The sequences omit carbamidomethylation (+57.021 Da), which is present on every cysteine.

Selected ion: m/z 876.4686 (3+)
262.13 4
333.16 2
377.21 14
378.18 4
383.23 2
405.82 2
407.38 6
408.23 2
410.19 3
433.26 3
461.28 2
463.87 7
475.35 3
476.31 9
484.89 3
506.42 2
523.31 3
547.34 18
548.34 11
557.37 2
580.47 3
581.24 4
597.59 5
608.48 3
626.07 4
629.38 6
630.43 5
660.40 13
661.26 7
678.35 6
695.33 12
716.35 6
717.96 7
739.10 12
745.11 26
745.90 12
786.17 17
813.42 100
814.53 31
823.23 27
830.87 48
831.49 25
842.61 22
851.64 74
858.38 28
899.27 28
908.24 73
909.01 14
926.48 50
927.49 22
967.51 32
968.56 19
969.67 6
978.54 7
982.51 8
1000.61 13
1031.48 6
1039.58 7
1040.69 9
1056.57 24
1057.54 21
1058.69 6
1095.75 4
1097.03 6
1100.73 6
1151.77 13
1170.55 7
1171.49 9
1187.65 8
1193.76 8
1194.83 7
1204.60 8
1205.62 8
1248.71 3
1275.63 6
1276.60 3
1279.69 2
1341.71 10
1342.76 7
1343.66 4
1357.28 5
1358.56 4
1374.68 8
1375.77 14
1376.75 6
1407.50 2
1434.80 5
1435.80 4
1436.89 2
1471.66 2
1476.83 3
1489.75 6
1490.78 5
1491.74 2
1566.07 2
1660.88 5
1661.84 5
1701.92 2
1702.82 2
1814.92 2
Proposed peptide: RPSANGTGILPSPT[+27.9949]GPGILPSPAQGTR
Assignment confidence: weak, 45%
Competing matches: RPSANGTGLLPSPT[+27.9949]GPGILPSPAQGTR [weak, 45%]
Labelled peaks (first sequence): y3 (333.16), y8^2+ (407.38), y4 (461.28), y9^2+ (463.87), y13^2+ (626.07), y6 (629.38), y7 (716.35), b15^2+ (717.96), y15^2+ (739.10), b17-H2O^2+ (786.17), y8 (813.42), y8 iso1 (814.53), y17^2+ (830.87), b18-H2O^2+ (842.61), b18^2+ (851.64), b19-H2O^2+ (899.27), b19^2+ (908.24), y9 (926.48), y9 iso1 (927.49), b10 (967.51), b10 iso1 (968.56), y10 (1039.58), b12 (1151.77), y25^2+ (1187.65), y12 (1193.76), y12 iso1 (1194.83), b13 (1248.71), b15 (1434.80), b15 iso1 (1435.80), y15 (1476.83), y17 (1660.88), y17 iso1 (1661.84), b18 (1701.92), b18 iso1 (1702.82), b19 (1814.92)

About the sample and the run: Sample from Arabidopsis thaliana. The protease here was trypsin. These spectra were measured on LTQ Orbitrap Velos. Fragment masses are of low resolution, good to about 0.5 m/z.